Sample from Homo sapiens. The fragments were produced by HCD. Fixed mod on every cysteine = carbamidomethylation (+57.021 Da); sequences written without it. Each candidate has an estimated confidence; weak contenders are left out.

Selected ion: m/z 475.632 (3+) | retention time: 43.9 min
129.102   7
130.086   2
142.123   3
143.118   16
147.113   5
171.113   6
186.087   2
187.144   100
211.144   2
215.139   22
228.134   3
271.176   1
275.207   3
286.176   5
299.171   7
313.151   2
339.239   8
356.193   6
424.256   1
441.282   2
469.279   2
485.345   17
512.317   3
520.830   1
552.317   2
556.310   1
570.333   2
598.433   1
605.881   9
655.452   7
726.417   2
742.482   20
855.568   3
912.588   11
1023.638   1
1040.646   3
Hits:
1) TLAVQGISGLPLKK 99%
Modifications: none
Calculated mass: 1423.8762 Da
Matched intensity: 94%
Cleavages seen: 11 of 13
Source protein: Pre-rRNA-processing protein TSR1 homolog (TSR1, Q2NL82)
Residues: 186-199
Protein's organism: Homo sapiens
Fragment ions:
129.102	y1-H2O
130.086	y1-NH3
143.118	internal AV-CO
147.113	y1
171.113	internal AV
186.087	internal QG
187.144	a2
211.144	internal LP
215.139	b2
228.134	internal VQ
275.207	y2
286.176	b3
299.171	internal AVQ
339.239	internal PLK
356.193	internal AVQG
485.345	y4
512.317	y10-NH3^2
520.830	y10^2
552.317	b6-H2O
570.333	b6
598.433	y5
605.881	y12^2
655.452	y6
742.482	y7
855.568	y8
912.588	y9
1040.646	y10